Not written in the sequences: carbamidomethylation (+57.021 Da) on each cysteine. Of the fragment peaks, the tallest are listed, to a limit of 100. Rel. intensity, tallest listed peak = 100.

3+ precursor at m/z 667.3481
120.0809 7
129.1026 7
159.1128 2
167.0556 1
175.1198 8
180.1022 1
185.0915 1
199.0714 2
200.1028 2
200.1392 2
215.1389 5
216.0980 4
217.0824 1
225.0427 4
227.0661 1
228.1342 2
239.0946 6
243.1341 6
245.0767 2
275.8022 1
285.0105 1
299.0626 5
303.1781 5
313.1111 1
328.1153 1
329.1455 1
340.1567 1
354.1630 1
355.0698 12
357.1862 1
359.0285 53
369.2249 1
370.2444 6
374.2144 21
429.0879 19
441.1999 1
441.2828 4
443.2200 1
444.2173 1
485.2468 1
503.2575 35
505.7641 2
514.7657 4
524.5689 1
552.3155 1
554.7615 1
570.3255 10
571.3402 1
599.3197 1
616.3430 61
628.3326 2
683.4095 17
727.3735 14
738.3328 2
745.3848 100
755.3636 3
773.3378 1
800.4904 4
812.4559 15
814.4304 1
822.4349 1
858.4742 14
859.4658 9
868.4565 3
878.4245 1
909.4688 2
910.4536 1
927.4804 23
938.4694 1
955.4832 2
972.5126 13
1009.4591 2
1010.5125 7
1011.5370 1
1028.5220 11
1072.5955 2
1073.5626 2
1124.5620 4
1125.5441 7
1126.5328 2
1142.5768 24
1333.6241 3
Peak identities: 175.1198 [y1 +R] | 303.1781 [y2 +Q] | 374.2144 [y3 +A] | 503.2575 [y4 +E] | 616.3430 [y5 +L] | 745.3848 [y6 +E] | 858.4742 [y7 +I] | 972.5126 [y8 +N] | 1073.5626 [y9 +T] | 370.2444 [b3 +KIQ] | 441.2828 [b4 +A] | 570.3255 [b5 +E] | 683.4095 [b6 +L] | 812.4559 [b7 +E] | 927.4804 [b8 +D] | 1028.5220 [b9 +T] | 514.7657 [b9^2+] | 1142.5768 [b10 +N] | 628.3326 [b11^2+ +I] | 357.1862 [y3-NH3] | 485.2468 [y4-H2O] | 599.3197 [y5-NH3] | 727.3735 [y6-H2O] | 955.4832 [y8-NH3] | 552.3155 [b5-H2O] | 909.4688 [b8-H2O] | 910.4536 [b8-NH3] | 1010.5125 [b9-H2O] | 505.7641 [b9-H2O^2+] | 1124.5620 [b10-H2O] | 1125.5441 [b10-NH3] | 199.0714 [internal DT-H2O] | 200.1028 [internal QA] | 200.1392 [internal NI-CO] | 215.1389 [internal EL-CO] | 216.0980 [internal TN] | 217.0824 [internal DT] | 227.0661 [internal ED-H2O] | 228.1342 [internal NI] | 243.1341 [internal EL] | 245.0767 [internal ED] | 329.1455 [internal QAE]
First choice: KIQAELEDTNIELEAQR 99%
Modifications: none
Formula: C84H142N24O32
Theoretical neutral mass: 1999.0222 Da
Precursor mass error: +0.1 ppm
Share of listed intensity explained: 72%
Backbone bonds with an ion: 14 of 16
Protein: Myosin heavy chain, non-muscle isoform X1 (LOC113492215, A0A7E5VAS2)
Position in protein: 1421-1437
Taxon: Trichoplusia ni
Precursor neutral mass: 1999.022 Da

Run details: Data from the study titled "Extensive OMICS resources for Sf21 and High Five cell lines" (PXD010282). Species listed for the study: Spodoptera frugiperda and Trichoplusia ni. Conditions of this sample: strain: High Five; material: cells; extract: tryptic peptides, high pH reversed-phase prefractionated; method: MaxQuant Andromeda peak list, HCD FTMS. The peptides result from digestion with trypsin. These are deconvoluted peaks, so an ion of higher charge, the precursor included, can appear at its 1+ m/z.